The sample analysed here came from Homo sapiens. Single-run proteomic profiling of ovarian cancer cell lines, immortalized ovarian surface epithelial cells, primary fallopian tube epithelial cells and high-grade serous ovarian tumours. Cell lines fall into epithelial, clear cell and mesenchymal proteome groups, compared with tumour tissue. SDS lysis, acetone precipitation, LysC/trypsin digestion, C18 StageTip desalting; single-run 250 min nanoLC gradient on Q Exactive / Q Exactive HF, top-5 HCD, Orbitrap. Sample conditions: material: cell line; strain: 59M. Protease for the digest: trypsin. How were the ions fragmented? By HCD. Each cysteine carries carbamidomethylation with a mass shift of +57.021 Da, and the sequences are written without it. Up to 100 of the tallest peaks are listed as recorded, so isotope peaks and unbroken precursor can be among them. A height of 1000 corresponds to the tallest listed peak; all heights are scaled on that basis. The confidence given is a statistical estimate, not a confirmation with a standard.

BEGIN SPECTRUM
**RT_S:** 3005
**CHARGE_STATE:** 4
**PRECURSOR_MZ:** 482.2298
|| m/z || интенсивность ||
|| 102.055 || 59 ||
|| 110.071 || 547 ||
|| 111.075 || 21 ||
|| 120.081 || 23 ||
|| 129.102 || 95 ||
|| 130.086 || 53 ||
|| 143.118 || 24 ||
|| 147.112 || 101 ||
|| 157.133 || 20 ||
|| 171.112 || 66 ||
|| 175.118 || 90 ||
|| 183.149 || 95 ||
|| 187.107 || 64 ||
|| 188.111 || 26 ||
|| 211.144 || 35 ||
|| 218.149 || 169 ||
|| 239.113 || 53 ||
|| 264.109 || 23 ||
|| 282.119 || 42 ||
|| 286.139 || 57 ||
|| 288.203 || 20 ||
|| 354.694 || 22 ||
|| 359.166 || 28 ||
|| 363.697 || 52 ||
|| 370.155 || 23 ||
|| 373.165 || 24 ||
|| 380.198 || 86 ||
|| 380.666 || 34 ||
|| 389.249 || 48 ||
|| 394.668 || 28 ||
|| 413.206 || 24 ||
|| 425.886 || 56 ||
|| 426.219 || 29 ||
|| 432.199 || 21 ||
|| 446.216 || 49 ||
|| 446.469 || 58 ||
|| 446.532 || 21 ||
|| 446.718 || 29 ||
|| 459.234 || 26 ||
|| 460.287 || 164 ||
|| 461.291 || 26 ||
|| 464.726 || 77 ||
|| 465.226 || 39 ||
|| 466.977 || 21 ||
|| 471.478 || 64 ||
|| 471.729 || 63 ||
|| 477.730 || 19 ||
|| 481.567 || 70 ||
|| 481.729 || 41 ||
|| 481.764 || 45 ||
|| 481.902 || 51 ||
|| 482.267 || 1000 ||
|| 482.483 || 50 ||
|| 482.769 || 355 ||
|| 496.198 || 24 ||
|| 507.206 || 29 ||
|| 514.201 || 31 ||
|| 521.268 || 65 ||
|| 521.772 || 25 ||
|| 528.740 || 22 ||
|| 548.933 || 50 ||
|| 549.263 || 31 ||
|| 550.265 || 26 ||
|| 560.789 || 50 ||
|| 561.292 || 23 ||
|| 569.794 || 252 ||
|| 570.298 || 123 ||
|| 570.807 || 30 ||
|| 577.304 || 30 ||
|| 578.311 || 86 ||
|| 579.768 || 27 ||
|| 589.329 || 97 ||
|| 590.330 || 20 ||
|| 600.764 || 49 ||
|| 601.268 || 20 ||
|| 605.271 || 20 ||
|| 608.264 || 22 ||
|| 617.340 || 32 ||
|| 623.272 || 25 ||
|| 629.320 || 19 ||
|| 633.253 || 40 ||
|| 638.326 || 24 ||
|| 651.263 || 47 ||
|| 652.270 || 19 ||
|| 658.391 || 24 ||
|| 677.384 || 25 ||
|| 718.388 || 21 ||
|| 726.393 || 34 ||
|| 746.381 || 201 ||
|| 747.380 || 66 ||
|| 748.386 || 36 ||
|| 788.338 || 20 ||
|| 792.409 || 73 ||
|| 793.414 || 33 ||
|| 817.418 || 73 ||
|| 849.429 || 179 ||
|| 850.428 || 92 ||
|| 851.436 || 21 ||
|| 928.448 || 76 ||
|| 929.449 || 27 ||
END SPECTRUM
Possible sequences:
* [+43.0058]-THMTHHPISDHEATLR (prob. 99%)
Chemical formula: C80H124N28O26S | Share of listed intensity explained: 44% | Cleavages seen: 13 of 15 | Neutral mass: 1924.890 Da | Residues the ladder does not order: M3-T4, S9-D10
Annotation: 102.06 = imm(E), 110.07 = imm(H), 111.08 = imm(H) isotope, 175.12 = y1, 183.15 = internal PI-CO, 211.14 = internal PI, 239.11 = internal TH, 264.11 = b2-H2O, 282.12 = b2, 288.20 = y2, 354.69 = y6-H2O^2, 363.70 = y6^2, 370.16 = internal HMT, 380.20 = y10^3, 389.25 = y3, 394.67 = b6^2, 425.89 = y11^3, 426.22 = y11^3 isotope, 446.22 = y15^4, 446.47 = y15^4 isotope, 446.53 = b11^3, 446.72 = y15^4 2nd isotope, 460.29 = y4, 461.29 = y4 isotope, 464.73 = y8^2, 465.23 = y8^2 isotope, 477.73 = p-H2O^4, 496.20 = b4-H2O, 514.20 = b4, 521.27 = y9^2, 521.77 = y9^2 isotope, 548.93 = y14^3, 549.26 = y14^3 isotope, 550.27 = internal PISDH, 560.79 = y10-H2O^2, 561.29 = y10-H2O^2 isotope, 569.79 = y10^2, 570.30 = y10^2 isotope, 589.33 = y5, 590.33 = y5 isotope, 600.76 = b10^2, 601.27 = b10^2 isotope, 623.27 = a5, 629.32 = y11-H2O^2, 633.25 = b5-H2O, 638.33 = y11^2, 651.26 = b5, 652.27 = b5 isotope, 726.39 = y6, 928.45 = y8, 929.45 = y8 isotope